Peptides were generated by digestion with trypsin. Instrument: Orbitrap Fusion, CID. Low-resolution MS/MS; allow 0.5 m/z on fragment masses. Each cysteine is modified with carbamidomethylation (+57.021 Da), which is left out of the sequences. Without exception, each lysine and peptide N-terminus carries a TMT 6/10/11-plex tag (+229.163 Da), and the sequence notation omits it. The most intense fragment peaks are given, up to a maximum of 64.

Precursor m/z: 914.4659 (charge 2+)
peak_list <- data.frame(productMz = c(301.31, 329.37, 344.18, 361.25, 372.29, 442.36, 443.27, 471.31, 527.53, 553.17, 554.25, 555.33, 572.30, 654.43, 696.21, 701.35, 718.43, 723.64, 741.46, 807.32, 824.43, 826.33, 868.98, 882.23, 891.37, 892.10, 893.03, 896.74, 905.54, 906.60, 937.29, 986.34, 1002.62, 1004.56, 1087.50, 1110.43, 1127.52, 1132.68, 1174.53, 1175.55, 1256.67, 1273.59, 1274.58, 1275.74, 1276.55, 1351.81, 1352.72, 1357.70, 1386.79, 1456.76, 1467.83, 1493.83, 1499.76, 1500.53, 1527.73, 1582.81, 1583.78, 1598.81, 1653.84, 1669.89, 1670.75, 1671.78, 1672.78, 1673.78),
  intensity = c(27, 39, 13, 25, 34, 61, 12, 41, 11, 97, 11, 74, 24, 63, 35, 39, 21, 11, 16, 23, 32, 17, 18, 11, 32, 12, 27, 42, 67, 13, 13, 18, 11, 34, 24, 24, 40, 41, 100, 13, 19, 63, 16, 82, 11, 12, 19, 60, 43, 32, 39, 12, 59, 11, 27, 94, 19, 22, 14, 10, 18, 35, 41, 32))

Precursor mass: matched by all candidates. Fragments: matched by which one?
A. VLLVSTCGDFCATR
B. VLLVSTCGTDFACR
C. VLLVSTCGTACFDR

B, i.e. VLLVSTCGTDFACR. Matched b and y ions by option: 14 for A, 17 for B and 14 for C.

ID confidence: 0.99
Peak assignments:
301.31,a1
329.37,b1
442.36,b2
443.27,b2 13C
527.53,a3
553.17,y4
554.25,y4 13C
555.33,b3
654.43,b4
723.64,b5-18
741.46,b5 or y13-18^2
826.33,y7
905.54,parent-18^2
986.34,y8
1002.62,b7
1087.50,y9
1174.53,y10
1175.55,y10 13C
1273.59,y11
1274.58,y11 13C
1275.74,b10
1276.55,b10 13C
1386.79,y12
1493.83,b12
1499.76,y13
1653.84,b13